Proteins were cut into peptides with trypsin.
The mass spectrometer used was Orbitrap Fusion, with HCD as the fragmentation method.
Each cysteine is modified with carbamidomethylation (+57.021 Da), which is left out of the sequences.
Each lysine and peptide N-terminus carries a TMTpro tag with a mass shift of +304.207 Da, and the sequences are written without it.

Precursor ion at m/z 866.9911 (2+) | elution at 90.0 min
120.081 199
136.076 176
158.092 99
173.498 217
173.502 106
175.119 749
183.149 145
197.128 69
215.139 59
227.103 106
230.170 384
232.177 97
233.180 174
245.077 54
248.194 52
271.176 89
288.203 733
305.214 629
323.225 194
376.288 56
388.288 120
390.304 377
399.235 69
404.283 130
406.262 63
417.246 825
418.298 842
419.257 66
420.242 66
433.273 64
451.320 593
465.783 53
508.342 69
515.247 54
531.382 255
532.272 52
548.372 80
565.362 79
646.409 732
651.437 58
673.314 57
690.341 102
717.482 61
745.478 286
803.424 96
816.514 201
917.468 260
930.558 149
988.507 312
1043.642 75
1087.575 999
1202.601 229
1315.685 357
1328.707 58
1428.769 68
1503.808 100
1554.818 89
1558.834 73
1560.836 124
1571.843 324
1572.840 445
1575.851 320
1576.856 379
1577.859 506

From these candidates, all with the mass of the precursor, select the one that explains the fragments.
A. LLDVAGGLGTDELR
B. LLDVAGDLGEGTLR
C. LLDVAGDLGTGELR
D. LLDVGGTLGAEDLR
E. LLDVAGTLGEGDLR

A fits best. The b and y ions that match come to 18 for A, 13 for B, 14 for C, 12 for D and 13 for E.

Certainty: firm, 99%
Identified fragments:
y1-NH3: 158.092
y1: 175.119
DE internal: 245.077
y2-NH3: 271.176
y2: 288.203
intact tag: 305.214
a1: 390.304
y3-H2O: 399.235
y3: 417.246
b1: 418.298
y4-NH3: 515.247
b2: 531.382
y4: 532.272
b3: 646.409
y6-NH3: 673.314
y6: 690.341
a4: 717.482
b4: 745.478
y7: 803.424
b5: 816.514
y9: 917.468
b7: 930.558
y10: 988.507
b8: 1043.642
y11: 1087.575
y12: 1202.601
y13: 1315.685